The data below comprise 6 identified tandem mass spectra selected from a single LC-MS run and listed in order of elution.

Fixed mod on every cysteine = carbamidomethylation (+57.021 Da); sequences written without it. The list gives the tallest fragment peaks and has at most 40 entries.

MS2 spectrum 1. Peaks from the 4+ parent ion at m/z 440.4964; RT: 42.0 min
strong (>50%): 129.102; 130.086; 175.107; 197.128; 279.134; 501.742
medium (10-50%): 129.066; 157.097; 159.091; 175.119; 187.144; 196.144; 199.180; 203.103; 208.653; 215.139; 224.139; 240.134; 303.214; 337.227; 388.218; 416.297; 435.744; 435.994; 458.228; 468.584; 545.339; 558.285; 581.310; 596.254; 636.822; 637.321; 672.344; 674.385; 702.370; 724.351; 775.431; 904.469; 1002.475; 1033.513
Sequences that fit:
  QIILEKEETEELKR as its M+1 isotope [90%]
Protein: X-ray repair cross-complementing protein 6 (XRCC6, P12956)
Protein positions: 326-339
Fragment ions: y9++ = 581.310; y4 = 545.339; y11+++ = 468.584; y8 = 1033.513; y1 = 175.119; y2 = 303.214; b2-H2O = 224.139; y11++ = 702.370; parent-H2O++++ = 435.744; y6 = 775.431; y10-NH3++ = 637.321; y3 = 416.297; b3-H2O = 337.227; y10-H2O++ = 636.822; y3++ = 208.653; y7 = 904.469; parent-NH3++++ = 435.994; y6++ = 388.218; y5 = 674.385

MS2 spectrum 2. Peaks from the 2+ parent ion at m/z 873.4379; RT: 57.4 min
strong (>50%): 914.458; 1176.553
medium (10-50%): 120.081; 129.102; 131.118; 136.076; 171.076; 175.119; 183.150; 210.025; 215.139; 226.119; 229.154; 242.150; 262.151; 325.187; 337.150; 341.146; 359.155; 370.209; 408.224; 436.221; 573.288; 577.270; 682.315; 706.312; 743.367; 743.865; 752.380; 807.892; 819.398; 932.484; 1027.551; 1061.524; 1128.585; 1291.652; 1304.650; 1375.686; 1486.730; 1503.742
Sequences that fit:
  LQQAKDEILEWESR as its M+1 isotope [90%]
Protein: Sorting nexin-1 (SNX1, Q13596)
Protein positions: 446-459
Fragment ions: y9 = 1176.553; y11 = 1375.686; y10 = 1304.650; b2 = 242.150; y8 = 1061.524; y6 = 819.398; y12 = 1503.742; b3 = 370.209; y2 = 262.151; y12-NH3++ = 743.865; y13-NH3++ = 807.892; y4 = 577.270; y7 = 932.484; y12-H2O++ = 743.367; y5 = 706.312; y1 = 175.119; y12-NH3 = 1486.730; y12++ = 752.380

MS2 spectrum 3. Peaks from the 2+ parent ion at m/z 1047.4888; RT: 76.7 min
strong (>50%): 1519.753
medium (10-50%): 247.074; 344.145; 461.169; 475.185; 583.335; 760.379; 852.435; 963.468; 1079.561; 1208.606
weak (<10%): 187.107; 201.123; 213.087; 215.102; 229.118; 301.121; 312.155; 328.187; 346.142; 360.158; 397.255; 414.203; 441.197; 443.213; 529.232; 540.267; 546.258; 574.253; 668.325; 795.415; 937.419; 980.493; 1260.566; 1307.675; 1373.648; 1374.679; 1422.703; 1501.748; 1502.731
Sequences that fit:
  MDIDVPDVEVQGPDWHLK as its M+1 isotope [90%]
Protein: Neuroblast differentiation-associated protein AHNAK (AHNAK, Q09666)
Protein positions: 859-876
Fragment ions: y13 = 1519.753; b4 = 475.185; y7 = 852.435; b2 = 247.074; int DID = 344.145; y9 = 1079.561; y10 = 1208.606; y8-NH3 = 963.468; y13++ = 760.379; y4 = 583.335; a5 = 546.258; b5 = 574.253; int PDVE = 441.197; y11 = 1307.675; int DIDV = 443.213; int DI = 229.118; b3 = 360.158; y6 = 795.415; int PDVEV = 540.267; y8 = 980.493; int DV = 215.102; y12 = 1422.703; int PD = 213.087; y13-NH3 = 1502.731; int DVP = 312.155; y13-H2O = 1501.748; int DV-CO = 187.107; y3 = 397.255; int PDVEVQ = 668.325; int DI-CO = 201.123; int IDV = 328.187

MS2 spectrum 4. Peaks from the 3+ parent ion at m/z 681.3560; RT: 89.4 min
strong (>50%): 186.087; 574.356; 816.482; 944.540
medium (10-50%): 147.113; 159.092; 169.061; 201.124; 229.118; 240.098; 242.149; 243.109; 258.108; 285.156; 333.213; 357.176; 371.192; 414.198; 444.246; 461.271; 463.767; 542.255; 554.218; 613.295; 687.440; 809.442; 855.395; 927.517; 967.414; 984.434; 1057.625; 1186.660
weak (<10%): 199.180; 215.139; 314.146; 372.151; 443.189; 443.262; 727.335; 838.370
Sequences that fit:
  GQVEQANQELQELIQSVK as its M+1 isotope [90%]
Protein: Laminin subunit beta-2 (LAMB2, P55268)
Protein positions: 1503-1520
Fragment ions: b2 = 186.087; y7 = 816.482; y8 = 944.540; y5 = 574.356; y6 = 687.440; y4 = 461.271; y9 = 1057.625; y3 = 333.213; y8-NH3 = 927.517; b2-NH3 = 169.061; b3 = 285.156; int EQ = 258.108; y1 = 147.113; int LQ = 242.149; b6 = 613.295; b9 = 984.434; y10 = 1186.660; b4 = 414.198; int VE-CO = 201.124; int QEL = 371.192; y8-H2O++ = 463.767; y4-NH3 = 444.246; b5 = 542.255; int VE = 229.118; int EQ-H2O = 240.098; b8 = 855.395; int QVE = 357.176; int NQ = 243.109; b9-NH3 = 967.414; int EQAN = 443.189; y4-H2O = 443.262; b7 = 727.335; int QAN = 314.146; b8-NH3 = 838.370; int NQE = 372.151

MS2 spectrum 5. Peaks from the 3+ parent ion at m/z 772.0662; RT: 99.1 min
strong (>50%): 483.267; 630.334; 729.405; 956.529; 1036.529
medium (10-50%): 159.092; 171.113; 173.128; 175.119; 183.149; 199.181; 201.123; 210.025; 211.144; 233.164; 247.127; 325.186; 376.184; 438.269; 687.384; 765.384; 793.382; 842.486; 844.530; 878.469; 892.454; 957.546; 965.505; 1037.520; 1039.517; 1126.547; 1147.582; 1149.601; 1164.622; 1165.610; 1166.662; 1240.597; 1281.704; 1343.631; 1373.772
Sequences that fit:
  QSVHIVENEIQASIDQIFSR as its M+1 isotope [90%]
Protein: Golgi SNAP receptor complex member 2 (GOSR2, O14653)
Protein positions: 28-47
Fragment ions: b11-H2O++ = 630.334; y9 = 1036.529; y8 = 965.505; y6 = 765.384; y10 = 1164.622; y7 = 878.469; b10 = 1149.601; y1 = 175.119; y10-NH3 = 1147.582

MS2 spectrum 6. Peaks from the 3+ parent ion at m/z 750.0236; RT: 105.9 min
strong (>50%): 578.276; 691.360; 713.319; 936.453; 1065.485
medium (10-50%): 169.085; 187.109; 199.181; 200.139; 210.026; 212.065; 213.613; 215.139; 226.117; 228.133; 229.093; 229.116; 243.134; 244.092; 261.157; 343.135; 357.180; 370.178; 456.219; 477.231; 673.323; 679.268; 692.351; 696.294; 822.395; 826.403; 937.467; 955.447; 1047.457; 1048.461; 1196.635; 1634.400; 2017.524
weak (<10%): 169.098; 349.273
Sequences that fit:
  NNNIDAAIENIENMLTSENK as its M+1 isotope [90%]
Protein: Leucine-rich PPR motif-containing protein, mitochondrial (LRPPRC, P42704)
Protein positions: 1190-1209
Fragment ions: y9 = 1065.485; y5 = 578.276; y6 = 691.360; b7 = 713.319; b7-NH3 = 696.294; y2 = 261.157; y4 = 477.231; b2 = 229.093; int EN = 244.092; b3 = 343.135; int NI-CO = 200.139; y7 = 822.395; int NI = 228.133; b9 = 955.447; b8 = 826.403; int LT = 215.139; b4 = 456.219; int IE = 243.134; y9-NH3 = 1048.461; b2-NH3 = 212.065; int ID = 229.116

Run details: The sample under study is from Homo sapiens. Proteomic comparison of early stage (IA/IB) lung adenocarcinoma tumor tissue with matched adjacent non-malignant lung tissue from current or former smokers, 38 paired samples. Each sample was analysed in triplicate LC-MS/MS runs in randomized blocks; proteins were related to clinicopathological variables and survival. Experimental condition: material: lung tissue; clinical group: lung adenocarcinoma tumor; method: nanoLC-MS/MS, Q Exactive Plus, data-dependent, label-free. Digestion: trypsin. Which fragmentation method? HCD.